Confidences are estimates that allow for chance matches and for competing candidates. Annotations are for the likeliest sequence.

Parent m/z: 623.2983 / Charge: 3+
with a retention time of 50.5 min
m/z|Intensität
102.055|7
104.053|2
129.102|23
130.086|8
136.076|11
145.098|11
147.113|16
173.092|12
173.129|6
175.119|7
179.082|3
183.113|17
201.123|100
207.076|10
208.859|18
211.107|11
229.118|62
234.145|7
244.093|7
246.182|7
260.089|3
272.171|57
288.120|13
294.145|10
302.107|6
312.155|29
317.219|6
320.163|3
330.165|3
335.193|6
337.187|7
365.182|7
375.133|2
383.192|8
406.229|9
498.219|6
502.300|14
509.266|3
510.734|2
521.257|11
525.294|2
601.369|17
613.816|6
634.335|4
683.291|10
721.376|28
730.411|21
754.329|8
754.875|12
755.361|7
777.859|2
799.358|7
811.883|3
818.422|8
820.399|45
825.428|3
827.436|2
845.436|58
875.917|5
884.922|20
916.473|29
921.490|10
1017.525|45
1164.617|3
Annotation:
147.113 → y1
234.145 → y2
335.193 → y3
406.229 → y4
521.257 → y5
634.335 → y6
721.376 → y7
921.490 → y9
525.294 → y10++
1164.617 → y11
754.875 → y14++
820.399 → y15++
884.922 → y16++
229.118 → b2
129.102 → y1-H2O
130.086 → y1-NH3
811.883 → y15-NH3++
875.917 → y16-H2O++
211.107 → b2-H2O
201.123 → a2
145.098 → AT-CO internal
173.092 → AT internal
244.093 → NE internal
288.120 → DAT internal
375.133 → EMN internal
102.055 → Imm-E
104.053 → Imm-M
Candidate: VEMNETDKTVSLDATSK [highly likely, 90%]
Theoretical neutral mass: 1866.8881 Da | Precursor error: -8.0 ppm | Explained intensity: 49% | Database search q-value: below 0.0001 | Taxon: Liquorilactobacillus hordei
Likely co-fragmented peptide: EVTADEVNAAVK, 2+, precursor 623.32. Ions: y2 246.182, y3 317.219, b3 330.165, y5 502.300, y6 601.369, y7 730.411, y8 845.436, y9 916.473, y10 1017.525

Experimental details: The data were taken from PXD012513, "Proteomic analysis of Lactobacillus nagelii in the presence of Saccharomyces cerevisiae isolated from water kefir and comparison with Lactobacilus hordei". Conditions of this sample: organism: Liquorilactobacillus hordei; strain: TMW 1.1822; material: whole culture cells; treatment: none (single culture); time: 10 hour; medium: water kefir medium. Protein digestion was performed with trypsin. The instrument in this experiment was Q Exactive HF; ions were fragmented by HCD.